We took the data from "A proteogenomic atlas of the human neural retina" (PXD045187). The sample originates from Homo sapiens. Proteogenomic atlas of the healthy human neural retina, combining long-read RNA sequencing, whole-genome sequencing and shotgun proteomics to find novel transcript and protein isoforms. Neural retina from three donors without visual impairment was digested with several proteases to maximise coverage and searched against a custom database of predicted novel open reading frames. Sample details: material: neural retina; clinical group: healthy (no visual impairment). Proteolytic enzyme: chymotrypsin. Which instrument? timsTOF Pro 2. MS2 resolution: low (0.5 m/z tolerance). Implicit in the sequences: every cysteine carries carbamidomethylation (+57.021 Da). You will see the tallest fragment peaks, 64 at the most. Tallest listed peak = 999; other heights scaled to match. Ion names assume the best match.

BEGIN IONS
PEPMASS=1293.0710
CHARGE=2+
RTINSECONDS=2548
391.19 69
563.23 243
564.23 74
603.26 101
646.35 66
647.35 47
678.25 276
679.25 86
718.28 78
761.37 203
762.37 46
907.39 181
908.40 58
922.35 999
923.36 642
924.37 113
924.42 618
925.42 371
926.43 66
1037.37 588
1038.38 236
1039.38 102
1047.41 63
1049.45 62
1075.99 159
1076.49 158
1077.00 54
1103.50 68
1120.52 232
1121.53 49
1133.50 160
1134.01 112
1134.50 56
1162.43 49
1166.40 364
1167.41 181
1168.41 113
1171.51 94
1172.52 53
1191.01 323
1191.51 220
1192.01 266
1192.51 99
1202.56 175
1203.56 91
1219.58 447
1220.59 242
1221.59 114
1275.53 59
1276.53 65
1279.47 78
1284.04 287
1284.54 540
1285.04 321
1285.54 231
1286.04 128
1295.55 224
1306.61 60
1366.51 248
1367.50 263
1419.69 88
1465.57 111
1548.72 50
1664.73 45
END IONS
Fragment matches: y4+ 563.23; y5+ +D 678.25; y7+ +PF 922.35; y8+ +D 1037.37; y9+ +E 1166.40; y10+ +I 1279.47; y11+ +S 1366.51; y12+ +V 1465.57; y19++ 1171.51; b3+ +QDF 391.19; b5+ +VR 646.35; b6+ +D 761.37; b7+ +Y 924.37; b9+ +PV 1120.52; b10+ +V 1219.58; b11+ +S 1306.61; b12+ +I 1419.69; b13+ +E 1548.72; b18++ 1075.99; b19++ +D 1133.50; b20++ +D 1191.01; y19-H2O++ 1162.43; b7-NH3+ 907.39; b9-NH3+ 1103.50; b10-NH3+ 1202.56; precursor-H2O++ 1284.54; precursor-NH3++ 1285.04; y4+ 13C 564.23; y5+ 13C 679.25; b6+ 13C 762.37; b7-NH3+ 13C 908.40; y7+ 13C 923.36; y8+ 13C 1038.38; b9+ 13C 1121.53; y9+ 13C 1167.41; b10-NH3+ 13C 1203.56; b10+ 13C 1220.59; y11+ 13C 1367.50
Assignment: QDFVRDYPVVSIEDPFDQDDW - almost certain, 99%
Elemental formula: C117H161N27O40; Theoretical neutral mass: 2584.1394 Da; Intensity explained: 69%; Bonds covered: 16 of 20; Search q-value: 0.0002; Neutral mass: 2584.127 Da